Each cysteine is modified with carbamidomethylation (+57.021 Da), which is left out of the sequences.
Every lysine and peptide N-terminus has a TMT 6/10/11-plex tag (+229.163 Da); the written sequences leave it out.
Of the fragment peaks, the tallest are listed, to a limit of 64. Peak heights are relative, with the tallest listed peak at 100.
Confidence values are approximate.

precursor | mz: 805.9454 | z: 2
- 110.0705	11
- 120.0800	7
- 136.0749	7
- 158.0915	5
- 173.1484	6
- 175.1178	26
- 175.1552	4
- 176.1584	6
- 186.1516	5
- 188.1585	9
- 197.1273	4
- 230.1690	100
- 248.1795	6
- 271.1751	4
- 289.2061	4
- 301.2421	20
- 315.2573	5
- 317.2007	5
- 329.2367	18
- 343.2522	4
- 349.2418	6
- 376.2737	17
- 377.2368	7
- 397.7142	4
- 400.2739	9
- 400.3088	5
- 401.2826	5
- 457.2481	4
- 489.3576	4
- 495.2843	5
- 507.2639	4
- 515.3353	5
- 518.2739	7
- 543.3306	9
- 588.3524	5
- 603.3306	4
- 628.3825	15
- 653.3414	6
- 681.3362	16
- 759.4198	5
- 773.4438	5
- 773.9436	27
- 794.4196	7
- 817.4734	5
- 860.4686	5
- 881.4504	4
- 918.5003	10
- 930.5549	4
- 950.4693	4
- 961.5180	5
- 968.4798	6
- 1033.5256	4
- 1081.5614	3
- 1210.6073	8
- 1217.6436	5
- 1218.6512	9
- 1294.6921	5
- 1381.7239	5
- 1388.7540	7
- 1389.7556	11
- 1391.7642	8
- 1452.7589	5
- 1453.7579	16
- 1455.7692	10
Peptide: SSNYISSLEILR
Confidence: very strong
Other candidates: none
Modified residues: only the fixed ones
Precursor error: -7.2 ppm
Matched intensity: 40%
Cleavages seen: 9 of 11
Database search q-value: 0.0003
Neutral mass: 1609.876 Da
What each peak is:
Y immonium 136.0749
y1-NH3 158.0915
y1 175.1178
intact tag 230.1690
y2-NH3 271.1751
a1 289.2061
b1 317.2007
y3 401.2826
b3 518.2739
a4 653.3414
b4 681.3362
b5 794.4196
y7 817.4734
b6 881.4504
y8 930.5549
b7-H2O 950.4693
b7 968.4798
b8 1081.5614
b9 1210.6073
y11 1294.6921

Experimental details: Protease used: trypsin. Fragmentation = HCD.